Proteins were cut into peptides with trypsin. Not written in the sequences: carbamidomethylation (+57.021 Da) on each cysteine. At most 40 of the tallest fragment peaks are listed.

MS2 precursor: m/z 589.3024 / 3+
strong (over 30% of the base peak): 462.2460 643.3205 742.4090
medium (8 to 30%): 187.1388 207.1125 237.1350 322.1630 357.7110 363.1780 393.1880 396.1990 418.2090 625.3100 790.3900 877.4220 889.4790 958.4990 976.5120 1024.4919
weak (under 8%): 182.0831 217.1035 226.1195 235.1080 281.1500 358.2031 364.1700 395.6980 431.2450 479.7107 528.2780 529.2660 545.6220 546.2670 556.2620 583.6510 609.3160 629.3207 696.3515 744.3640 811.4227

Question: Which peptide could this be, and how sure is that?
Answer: LTNKDAVFSFPQHVY
Match probability: 99%
Next best: nothing close

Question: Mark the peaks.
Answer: 643.32 [y5]; 742.41 [b7]; 462.25 [int PQHV]; 322.16 [y5++]; 418.21 [y3]; 363.18 [int PQH]; 877.42 [y7]; 790.39 [y6]; 207.11 [int FS-CO]; 958.50 [b9-H2O]; 237.14 [int HV]; 889.48 [b8]; 976.51 [b9]; 1024.49 [y8]; 395.70 [y6++]; 235.11 [int FS]; 182.08 [y1]; 226.12 [int PQ]; 546.27 [y4]; 281.15 [y2]

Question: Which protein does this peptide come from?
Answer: 40S ribosomal protein S7 (RPS7, A0A125YZ19), residues 182 to 196.

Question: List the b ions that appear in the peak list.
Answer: b7, b8 and b9.